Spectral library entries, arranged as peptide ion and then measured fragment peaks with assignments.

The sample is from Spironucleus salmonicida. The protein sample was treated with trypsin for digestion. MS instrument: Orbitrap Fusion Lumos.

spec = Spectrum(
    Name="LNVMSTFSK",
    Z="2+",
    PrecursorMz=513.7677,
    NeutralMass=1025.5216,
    Mz=[120.080, 122.081, 129.102, 130.086, 147.112, 175.118, 183.112, 185.164, 186.123, 200.138, 201.122, 211.107, 214.117, 216.133, 228.133, 234.054, 234.144, 282.180, 310.174, 318.144, 327.201, 336.155, 342.148, 365.217, 369.060, 370.105, 370.125, 381.212, 449.183, 482.258, 496.250, 496.762, 551.279, 556.284, 569.290, 670.325, 700.329, 799.399, 801.396, 812.411, 896.413, 913.441, 914.396, 973.426, 973.553, 973.648],
    ab=[66, 642, 123, 43, 48, 37, 277, 133, 145, 46, 71, 345, 43, 51, 889, 199, 268, 285, 74, 66, 79, 64, 291, 264, 71, 128, 170, 309, 63, 149, 76, 44, 60, 72, 870, 134, 999, 764, 52, 351, 64, 417, 383, 58, 63, 66],
    label=["Imm-F", "", "y1-H2O+", "y1-NH3+", "y1+", "", "", "", "internal-NV-CO", "a2+", "", "b2-NH3+", "internal-NV", "y2-H2O+", "b2+", "", "y2+", "", "b3-NH3+", "internal-VMS", "b3+", "internal-STF", "", "", "", "", "", "y3+", "", "y4+", "", "", "y5-H2O+", "", "y5+", "", "y6+", "y7+", "", "", "y8-NH3+", "y8+", "", "", "", ""]
)
Match confidence: 0.99

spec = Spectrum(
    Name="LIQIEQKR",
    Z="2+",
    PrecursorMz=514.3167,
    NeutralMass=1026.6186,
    Mz=[120.080, 122.081, 129.102, 136.075, 145.097, 169.133, 175.118, 187.107, 197.127, 199.180, 207.112, 214.154, 227.175, 235.107, 242.149, 258.107, 279.986, 303.176, 303.212, 315.201, 337.201, 355.233, 392.226, 392.718, 398.171, 401.231, 416.297, 431.271, 432.217, 440.254, 456.688, 457.773, 487.058, 543.250, 544.355, 560.276, 560.314, 631.313, 643.828, 645.402, 656.369, 673.396, 698.335, 716.250, 716.439, 718.249, 783.442, 784.429, 794.376, 799.476, 801.455, 815.318, 816.318, 817.317, 912.374, 914.543, 972.566, 972.660],
    ab=[141, 159, 130, 261, 39, 35, 290, 149, 41, 629, 686, 60, 147, 188, 55, 39, 45, 132, 40, 141, 29, 119, 380, 314, 33, 205, 36, 159, 89, 33, 44, 268, 42, 53, 45, 226, 361, 618, 48, 108, 49, 651, 37, 137, 116, 54, 126, 183, 782, 97, 999, 42, 46, 57, 103, 50, 41, 46],
    label=["", "", "", "", "", "", "y1+", "", "", "a2+", "", "internal-IQ-CO", "b2+", "", "internal-IQ", "internal-EQ", "", "", "y2+", "", "y5++", "b3+", "y6-H2O++", "y6-NH3++", "", "y6++", "", "y3+", "", "", "", "y7++", "", "", "", "", "y4+", "", "", "", "y5-NH3+", "y5+", "", "", "", "", "y6-H2O+", "y6-NH3+", "", "", "y6+", "", "", "", "", "y7+", "", ""]
)
Match confidence: 0.99

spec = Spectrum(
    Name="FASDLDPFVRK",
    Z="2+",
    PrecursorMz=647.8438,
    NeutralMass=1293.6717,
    Mz=[120.077, 120.081, 122.081, 136.075, 149.216, 179.276, 191.117, 201.506, 203.065, 219.112, 229.118, 233.164, 303.214, 316.149, 324.207, 334.474, 377.144, 413.164, 421.171, 489.275, 518.306, 538.789, 552.115, 552.171, 552.352, 566.539, 570.817, 581.115, 596.778, 689.390, 693.298, 697.794, 761.428, 804.416, 858.569, 874.519, 917.500, 971.831, 971.947, 972.068, 972.157, 989.541, 990.538, 1017.551, 1032.526, 1076.573, 1147.612, 1152.749, 1153.638, 1154.401],
    ab=[65, 984, 69, 87, 54, 68, 757, 67, 119, 471, 121, 95, 109, 128, 87, 86, 123, 103, 175, 310, 692, 440, 801, 992, 441, 735, 362, 437, 294, 126, 120, 131, 758, 531, 106, 550, 107, 117, 160, 165, 108, 114, 152, 122, 159, 999, 146, 139, 122, 118],
    label=["", "Imm-F", "", "", "", "", "a2+", "", "", "b2+", "", "", "y2+", "internal-SDL", "", "", "", "", "b4+", "", "", "y9++", "", "", "", "", "", "", "", "", "", "", "y6+", "", "", "y7+", "", "", "", "", "", "y8+", "", "", "", "y9+", "y10+", "", "", ""]
)
Match confidence: 0.99

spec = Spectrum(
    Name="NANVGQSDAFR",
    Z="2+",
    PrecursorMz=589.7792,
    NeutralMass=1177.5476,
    Mz=[158.092, 159.391, 160.281, 186.087, 272.969, 283.103, 300.129, 393.223, 490.748, 494.976, 495.013, 595.283, 703.371, 723.340, 780.363, 879.431, 969.898, 970.032, 970.149, 993.474, 1142.766],
    ab=[65, 54, 47, 224, 74, 87, 121, 92, 301, 95, 78, 133, 77, 102, 999, 441, 93, 96, 107, 326, 87],
    label=["a2+", "", "", "b2+", "", "b3-NH3+", "b3+", "y3+", "", "", "", "y5+", "", "y6+", "y7+", "y8+", "", "", "", "y9+", ""]
)
Match confidence: 0.99

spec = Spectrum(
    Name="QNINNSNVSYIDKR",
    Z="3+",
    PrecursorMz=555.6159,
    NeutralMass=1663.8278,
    Mz=[122.081, 129.102, 136.075, 175.118, 181.060, 184.071, 186.123, 198.087, 202.082, 212.065, 223.107, 225.097, 226.081, 228.133, 229.092, 243.108, 294.144, 299.098, 303.213, 311.170, 316.124, 338.180, 344.085, 356.191, 391.160, 391.213, 418.240, 425.110, 434.210, 439.193, 441.246, 452.224, 493.514, 498.268, 506.138, 531.323, 541.284, 549.612, 566.266, 598.305, 598.807, 638.299, 646.814, 647.313, 655.330, 655.828, 660.808, 694.386, 703.355, 711.867, 717.886, 750.316, 764.395, 767.341, 768.334, 781.418, 867.407, 880.487, 908.442, 967.097, 967.218, 967.308, 994.529, 1081.559],
    ab=[101, 26, 113, 150, 88, 25, 18, 39, 106, 21, 76, 123, 100, 20, 47, 101, 104, 20, 774, 148, 30, 37, 74, 35, 33, 114, 140, 24, 35, 26, 24, 45, 25, 31, 348, 232, 125, 102, 108, 74, 82, 40, 42, 89, 170, 174, 68, 360, 36, 43, 31, 38, 36, 288, 45, 999, 31, 256, 31, 30, 29, 47, 199, 74],
    label=["", "", "Imm-Y", "y1+", "", "internal-NS-H2O", "", "", "internal-NS", "", "", "b2-H2O+", "b2-NH3+", "internal-NI", "internal-NN", "b2+", "", "", "y2+", "", "internal-NNS", "b3-H2O+", "", "b3+", "", "y6++", "y3+", "", "", "", "", "b4-H2O+", "", "", "", "y4+", "y9++", "prec-H2O+++", "b5-H2O+", "y10++", "y10++ 13C", "", "y11-NH3++", "", "y11++", "y11++ 13C", "", "y5+", "y12-NH3++", "y12++", "", "", "y6-NH3+", "b7-H2O+", "", "y6+", "", "y7+", "", "", "", "", "y8+", "y9+"]
)
Match confidence: 0.99

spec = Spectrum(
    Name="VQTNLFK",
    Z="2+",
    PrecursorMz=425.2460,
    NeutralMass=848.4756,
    Mz=[120.081, 122.081, 129.102, 130.086, 147.113, 154.098, 175.119, 185.165, 193.055, 211.065, 211.107, 216.098, 226.118, 228.134, 294.180, 318.183, 322.187, 329.181, 380.156, 416.719, 435.271, 467.271, 496.590, 508.279, 536.320, 580.298, 622.354, 634.354, 635.358, 651.344, 732.406, 733.389, 750.412, 827.497, 828.502, 880.802],
    ab=[46, 999, 49, 25, 42, 27, 39, 118, 33, 28, 27, 46, 20, 42, 83, 42, 31, 77, 24, 107, 48, 31, 42, 29, 82, 31, 204, 94, 137, 43, 41, 108, 92, 36, 37, 31],
    label=["Imm-F", "", "y1-H2O+", "y1-NH3+", "y1+", "", "", "", "", "", "b2-NH3+", "", "", "b2+", "y2+", "", "", "b3+", "", "", "", "", "", "", "", "", "y5+", "", "", "", "y6-H2O+", "y6-NH3+", "y6+", "", "", ""]
)
Match confidence: 0.99